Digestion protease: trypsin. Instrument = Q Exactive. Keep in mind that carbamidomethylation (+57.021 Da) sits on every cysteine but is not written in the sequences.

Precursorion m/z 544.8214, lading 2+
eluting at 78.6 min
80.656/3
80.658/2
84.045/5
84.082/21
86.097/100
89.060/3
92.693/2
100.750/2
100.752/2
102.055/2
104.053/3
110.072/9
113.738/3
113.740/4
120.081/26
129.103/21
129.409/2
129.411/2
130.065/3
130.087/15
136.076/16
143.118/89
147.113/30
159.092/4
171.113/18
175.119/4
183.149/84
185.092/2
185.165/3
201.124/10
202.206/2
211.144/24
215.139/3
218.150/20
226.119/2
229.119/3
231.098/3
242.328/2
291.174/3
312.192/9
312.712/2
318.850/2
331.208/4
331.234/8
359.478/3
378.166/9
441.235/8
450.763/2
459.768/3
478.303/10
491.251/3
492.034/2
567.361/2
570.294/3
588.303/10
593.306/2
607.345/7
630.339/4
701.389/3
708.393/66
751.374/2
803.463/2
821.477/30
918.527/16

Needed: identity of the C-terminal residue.
Lysine, K.

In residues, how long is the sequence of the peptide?
Residues: 10.

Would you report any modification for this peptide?
No, none.

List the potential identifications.
AVPLTEFLAK - 0.99

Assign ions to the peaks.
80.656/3 [?]
80.658/2 [?]
84.045/5 [immonium E-H2O]
84.082/21 [immonium K-NH3]
86.097/100 [immonium L/I]
89.060/3 [?]
92.693/2 [?]
100.750/2 [?]
100.752/2 [?]
102.055/2 [immonium E]
104.053/3 [?]
110.072/9 [?]
113.738/3 [?]
113.740/4 [?]
120.081/26 [immonium F]
129.103/21 [y(1)-H2O]
129.409/2 [?]
129.411/2 [?]
130.065/3 [?]
130.087/15 [y(1)-NH3]
136.076/16 [?]
143.118/89 [a(2)]
147.113/30 [y(1)]
159.092/4 [?]
171.113/18 [b(2)]
175.119/4 [?]
183.149/84 [PL-CO internal]
185.092/2 [?]
185.165/3 [?]
201.124/10 [y(2)-NH3]
202.206/2 [?]
211.144/24 [PL internal]
215.139/3 [LT internal]
218.150/20 [y(2)]
226.119/2 [?]
229.119/3 [?]
231.098/3 [TE internal]
242.328/2 [?]
291.174/3 [?]
312.192/9 [PLT internal]
312.712/2 [?]
318.850/2 [?]
331.208/4 [?]
331.234/8 [y(3)]
359.478/3 [?]
378.166/9 [TEF internal]
441.235/8 [PLTE internal]
450.763/2 [y(8)-H2O^2]
459.768/3 [y(8)^2]
478.303/10 [y(4)]
491.251/3 [LTEF internal]
492.034/2 [?]
567.361/2 [?]
570.294/3 [?]
588.303/10 [PLTEF internal]
593.306/2 [?]
607.345/7 [y(5)]
630.339/4 [?]
701.389/3 [PLTEFL internal]
708.393/66 [y(6)]
751.374/2 [?]
803.463/2 [y(7)-H2O]
821.477/30 [y(7)]
918.527/16 [y(8)]